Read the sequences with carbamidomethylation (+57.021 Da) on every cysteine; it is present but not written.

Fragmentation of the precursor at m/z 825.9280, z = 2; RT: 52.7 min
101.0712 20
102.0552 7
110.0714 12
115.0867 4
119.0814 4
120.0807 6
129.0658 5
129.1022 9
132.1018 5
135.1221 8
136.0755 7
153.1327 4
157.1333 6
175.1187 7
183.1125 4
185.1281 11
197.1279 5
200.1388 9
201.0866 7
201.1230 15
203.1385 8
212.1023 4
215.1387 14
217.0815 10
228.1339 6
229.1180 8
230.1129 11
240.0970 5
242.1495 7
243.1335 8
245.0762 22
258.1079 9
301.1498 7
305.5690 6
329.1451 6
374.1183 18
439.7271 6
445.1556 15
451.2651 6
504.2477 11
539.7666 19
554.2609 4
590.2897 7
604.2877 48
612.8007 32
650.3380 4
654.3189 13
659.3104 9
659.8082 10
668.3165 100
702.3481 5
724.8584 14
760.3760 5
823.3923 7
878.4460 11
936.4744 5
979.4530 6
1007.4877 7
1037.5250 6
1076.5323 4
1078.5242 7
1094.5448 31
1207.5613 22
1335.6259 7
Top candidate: DLQHRLDEAEQLAL
Match confidence: 50%
Next best: DLQHRLDEAEQIAL [50%]
I/L variants: identical fragment masses.
Marked peaks (best match):
  101.0712 imm. Q
  102.0552 imm. E
  110.0714 imm. H
  132.1018 y1
  185.1281 y2-H2O
  201.0866 int. EA
  201.1230 a2
  203.1385 y2
  217.0815 int. DE-CO
  229.1180 b2
  230.1129 int. EQ-CO
  240.0970 int. EQ-H2O
  242.1495 int. LQ
  245.0762 int. DE
  258.1079 int. EQ
  329.1451 int. AEQ
  439.7271 b7^2
  445.1556 int. DEAE
  504.2477 b8^2
  539.7666 b9^2
  604.2877 b10^2
  650.3380 b5
  659.3104 b11-H2O^2
  659.8082 b11-NH3^2
  668.3165 b11^2
  724.8584 b12^2
  760.3760 b13^2
  878.4460 b7
  1007.4877 b8
  1078.5242 b9
  1207.5613 b10
  1335.6259 b11

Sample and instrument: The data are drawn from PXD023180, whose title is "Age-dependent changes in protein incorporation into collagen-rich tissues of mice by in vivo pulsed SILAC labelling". The analysed material came from Mus musculus. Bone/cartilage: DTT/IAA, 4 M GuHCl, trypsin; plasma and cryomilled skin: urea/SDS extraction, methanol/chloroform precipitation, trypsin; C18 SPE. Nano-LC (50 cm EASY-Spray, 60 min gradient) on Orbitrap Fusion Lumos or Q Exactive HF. Recorded for this sample: treatment: pulsed SILAC heavy lysine diet. Digestion protease: trypsin. The technique used to fragment the peptides was HCD.